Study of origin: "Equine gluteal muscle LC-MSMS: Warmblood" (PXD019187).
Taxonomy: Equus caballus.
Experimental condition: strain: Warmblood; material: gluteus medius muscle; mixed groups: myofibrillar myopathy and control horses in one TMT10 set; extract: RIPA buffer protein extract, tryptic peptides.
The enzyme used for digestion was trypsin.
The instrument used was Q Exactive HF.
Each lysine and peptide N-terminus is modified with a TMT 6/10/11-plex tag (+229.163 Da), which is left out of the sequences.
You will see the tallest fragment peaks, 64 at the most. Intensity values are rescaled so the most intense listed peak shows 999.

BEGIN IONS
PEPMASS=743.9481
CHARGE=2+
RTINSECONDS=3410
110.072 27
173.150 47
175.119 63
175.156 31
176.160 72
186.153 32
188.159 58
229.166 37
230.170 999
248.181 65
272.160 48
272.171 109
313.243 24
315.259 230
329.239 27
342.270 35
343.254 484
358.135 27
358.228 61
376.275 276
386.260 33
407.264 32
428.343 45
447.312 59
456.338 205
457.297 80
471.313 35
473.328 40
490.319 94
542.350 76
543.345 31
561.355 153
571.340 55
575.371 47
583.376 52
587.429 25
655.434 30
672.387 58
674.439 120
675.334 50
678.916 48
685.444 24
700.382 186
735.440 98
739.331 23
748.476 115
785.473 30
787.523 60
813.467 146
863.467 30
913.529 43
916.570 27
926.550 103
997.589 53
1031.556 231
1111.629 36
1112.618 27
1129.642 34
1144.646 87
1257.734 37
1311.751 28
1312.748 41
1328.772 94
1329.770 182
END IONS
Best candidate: LNNEIIANK, secure, 99%
Molecular formula: C60[13C]8H117N15[15N]2O19; Precursor mass error: -7.0 ppm; Bond coverage: 8 of 8; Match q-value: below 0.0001; Protein's organism: Equus caballus; Measured neutral mass: 1485.882 Da; Residues whose order the peaks leave open: none
Marked peaks: tag ion 230.17; b1 343.25; y1 376.28; a1 315.26; b4 700.38; y3 561.36; b5 813.47; y4 674.44; b6 926.55; precursor-NH3^2 735.44; y2 490.32; y8 1144.65; b2 457.30; y5 787.52; a4 672.39; b3 571.34; b7 997.59; b8 1111.63; a3 543.35; a5 785.47; y6 916.57; b8+i 1112.62; internal-NNE 358.14